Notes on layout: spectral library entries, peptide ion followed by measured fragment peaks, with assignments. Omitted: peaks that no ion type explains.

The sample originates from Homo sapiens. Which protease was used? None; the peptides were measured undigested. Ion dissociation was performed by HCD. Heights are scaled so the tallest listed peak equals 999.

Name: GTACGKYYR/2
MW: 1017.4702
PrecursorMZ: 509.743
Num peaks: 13
131.082 228 a2
136.077 141 Y immonium
141.066 188 b2-18
159.077 250 b2
175.119 291 y1
212.103 404 b3-18
395.190 348 y6^2
430.710 390 y7^2
481.230 204 y8^2
501.242 543 y3
686.369 520 y5
789.370 985 y6
860.407 999 y7
Estimated confidence: confident, 99%

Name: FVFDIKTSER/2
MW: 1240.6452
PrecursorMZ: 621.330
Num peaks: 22
120.081 427 F immonium
175.119 104 y1
219.149 884 a2
242.188 32 IK internal
247.144 445 b2
263.103 61 FD internal
304.161 29 y2
310.671 28 y5^2
362.171 46 VFD internal
367.214 111 y6^2
391.194 46 y3
417.723 29 b7-17^2
424.727 60 y7^2
492.241 299 y4
498.262 504 y8^2
509.238 99 b4
547.793 145 y9^2
612.322 88 parent-18^2
733.417 340 y6
848.446 415 y7
995.516 999 y8
1094.572 54 y9
Estimated confidence: confident, 99%

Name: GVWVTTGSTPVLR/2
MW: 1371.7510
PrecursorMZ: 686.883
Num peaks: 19
129.102 61 a2
157.097 35 b2
159.077 24 TG internal
159.092 579 W immonium
175.118 51 y1
258.160 162 VW-28 internal
286.155 68 VW internal
343.176 316 b3
369.191 27 WVT-18 internal
387.202 52 WVT internal
442.246 77 b4
484.325 112 y4
543.292 55 b5
585.370 54 y5
672.401 104 y6
729.425 382 y7
830.474 432 y8
931.521 999 y9
1030.591 273 y10
Estimated confidence: confident, 99%